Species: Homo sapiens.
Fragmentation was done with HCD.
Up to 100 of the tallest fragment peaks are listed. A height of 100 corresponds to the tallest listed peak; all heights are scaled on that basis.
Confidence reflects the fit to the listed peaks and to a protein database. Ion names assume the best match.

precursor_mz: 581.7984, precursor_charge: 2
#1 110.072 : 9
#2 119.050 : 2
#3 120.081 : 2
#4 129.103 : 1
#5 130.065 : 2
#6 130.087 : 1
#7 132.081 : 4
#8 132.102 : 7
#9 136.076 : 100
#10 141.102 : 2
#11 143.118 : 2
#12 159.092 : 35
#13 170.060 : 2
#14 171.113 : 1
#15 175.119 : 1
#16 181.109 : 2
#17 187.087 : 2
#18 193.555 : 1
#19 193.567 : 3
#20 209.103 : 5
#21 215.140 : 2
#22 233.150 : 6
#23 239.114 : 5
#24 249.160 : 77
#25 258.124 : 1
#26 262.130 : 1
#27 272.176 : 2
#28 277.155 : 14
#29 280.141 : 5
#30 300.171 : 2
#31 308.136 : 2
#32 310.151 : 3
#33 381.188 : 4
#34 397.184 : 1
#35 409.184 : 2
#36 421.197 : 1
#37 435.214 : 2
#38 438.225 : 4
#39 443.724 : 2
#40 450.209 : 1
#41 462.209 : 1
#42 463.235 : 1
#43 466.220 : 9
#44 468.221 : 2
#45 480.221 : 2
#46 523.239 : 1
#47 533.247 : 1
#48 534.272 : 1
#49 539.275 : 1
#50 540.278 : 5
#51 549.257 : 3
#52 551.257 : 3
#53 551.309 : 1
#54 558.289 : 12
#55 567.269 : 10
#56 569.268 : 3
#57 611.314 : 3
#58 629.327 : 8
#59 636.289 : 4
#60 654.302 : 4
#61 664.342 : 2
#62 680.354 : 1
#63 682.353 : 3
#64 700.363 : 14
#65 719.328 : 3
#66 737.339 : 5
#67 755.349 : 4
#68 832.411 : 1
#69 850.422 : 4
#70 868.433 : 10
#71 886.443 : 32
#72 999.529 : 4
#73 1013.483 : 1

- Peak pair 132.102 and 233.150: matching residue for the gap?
  Taking the difference yields 101.048, in agreement with threonine (T), residue mass 101.048.

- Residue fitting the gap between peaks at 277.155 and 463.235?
  The distance between the peaks is 186.080, which fits the residue mass of tryptophan (W), 186.079.

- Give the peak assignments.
  - y1+ +L, 132.102
- y2+ +T, 233.150
- y5+ +HTS, 558.289
- y6+ +A, 629.327
- y7+ +A, 700.363
- y8+ +W, 886.443
- y8++, 443.724
- y9+ +L, 999.529
- b2+ +YL, 277.155
- b3+ +W, 463.235
- b4+ +A, 534.272
- y2-H2O+, 215.140
- y5-H2O+, 540.278
- y6-H2O+, 611.314
- y7-H2O+, 682.353
- y8-H2O+, 868.433
- b9-H2O+, 1013.483
- a2+, 249.160
- internal-AH-CO, 181.109
- internal-AH, 209.103
- internal-HT, 239.114
- internal-WA, 258.124
- internal-LW-CO, 272.176
- internal-AAH, 280.141
- internal-LW, 300.171
- internal-AHT, 310.151
- internal-AAHT, 381.188
- internal-AHTS, 397.184
- internal-WAAH, 466.220
- immonium H, 110.072
- immonium Y, 136.076
- immonium W, 159.092

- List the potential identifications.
  YLWAAHTSTL
Confidence: almost certain
Also possible: none close

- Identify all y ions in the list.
  y1, y2, y5, y6, y7, y8 and y9.

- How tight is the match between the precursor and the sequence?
  Theoretical m/z = 581.7982, thus error = +0.3 ppm.

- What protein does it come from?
  Protein LEG1 homolog (LEG1, Q6P5S2), residues 206 to 215.